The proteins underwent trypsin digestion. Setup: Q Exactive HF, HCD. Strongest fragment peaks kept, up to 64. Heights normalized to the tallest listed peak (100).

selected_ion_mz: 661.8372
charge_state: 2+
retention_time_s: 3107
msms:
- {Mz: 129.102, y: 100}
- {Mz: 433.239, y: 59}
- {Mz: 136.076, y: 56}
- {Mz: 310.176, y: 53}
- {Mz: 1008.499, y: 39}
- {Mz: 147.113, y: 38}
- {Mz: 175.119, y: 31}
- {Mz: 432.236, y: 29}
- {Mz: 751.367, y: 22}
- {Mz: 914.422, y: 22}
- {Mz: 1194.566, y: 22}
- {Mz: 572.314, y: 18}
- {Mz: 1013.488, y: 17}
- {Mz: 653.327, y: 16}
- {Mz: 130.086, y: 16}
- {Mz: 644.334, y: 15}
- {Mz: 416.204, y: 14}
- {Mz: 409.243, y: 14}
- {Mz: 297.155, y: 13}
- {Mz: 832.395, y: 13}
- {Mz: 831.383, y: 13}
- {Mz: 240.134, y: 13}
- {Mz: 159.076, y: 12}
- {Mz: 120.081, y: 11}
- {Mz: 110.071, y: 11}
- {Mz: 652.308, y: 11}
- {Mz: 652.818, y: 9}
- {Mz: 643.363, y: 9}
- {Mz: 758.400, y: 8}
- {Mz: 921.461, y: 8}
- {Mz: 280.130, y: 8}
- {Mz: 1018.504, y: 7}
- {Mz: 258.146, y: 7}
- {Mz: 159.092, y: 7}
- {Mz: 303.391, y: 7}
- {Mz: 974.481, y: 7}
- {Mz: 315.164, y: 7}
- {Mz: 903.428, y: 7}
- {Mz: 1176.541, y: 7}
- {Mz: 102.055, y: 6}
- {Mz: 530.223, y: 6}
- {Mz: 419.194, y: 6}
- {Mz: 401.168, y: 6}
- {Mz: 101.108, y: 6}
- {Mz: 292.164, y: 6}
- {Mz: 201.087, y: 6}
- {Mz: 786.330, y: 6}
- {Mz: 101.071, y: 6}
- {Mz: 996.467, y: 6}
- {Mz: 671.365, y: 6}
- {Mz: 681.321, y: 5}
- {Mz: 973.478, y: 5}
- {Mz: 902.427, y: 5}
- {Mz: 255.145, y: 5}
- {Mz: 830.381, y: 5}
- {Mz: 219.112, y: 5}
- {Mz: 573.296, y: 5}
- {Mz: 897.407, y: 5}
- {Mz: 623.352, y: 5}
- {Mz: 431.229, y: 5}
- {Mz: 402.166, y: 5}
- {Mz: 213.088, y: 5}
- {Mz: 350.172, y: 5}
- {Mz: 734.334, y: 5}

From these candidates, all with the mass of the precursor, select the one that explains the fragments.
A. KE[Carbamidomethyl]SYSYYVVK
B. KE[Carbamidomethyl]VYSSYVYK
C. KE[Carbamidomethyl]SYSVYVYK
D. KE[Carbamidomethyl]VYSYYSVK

Answer C: KE[Carbamidomethyl]SYSVYVYK. Series b and y, matched ions: 8 for A, 11 for B, 14 for C and 5 for D.

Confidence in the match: 0.90
Annotation: 147.113 is y1 +K; 310.176 is y2 +Y; 409.243 is y3 +V; 572.314 is y4 +Y; 671.365 is y5 +V; 758.400 is y6 +S; 921.461 is y7 +Y; 1008.499 is y8 +S; 1194.566 is y9 +E[Carbamidomethyl]; 315.164 is b2 +KE[Carbamidomethyl]; 751.367 is b6; 914.422 is b7 +Y; 1013.488 is b8 +V; 1176.541 is b9 +Y; 129.102 is y1-H2O; 130.086 is y1-NH3; 292.164 is y2-H2O; 297.155 is b2-H2O; 734.334 is b6-NH3; 897.407 is b7-NH3; 996.467 is b8-NH3; 101.108 is a1; 652.818 is prec-H2O^2+; 653.327 is prec-NH3^2+; 350.172 is internal-YSV; 136.076 is immonium Y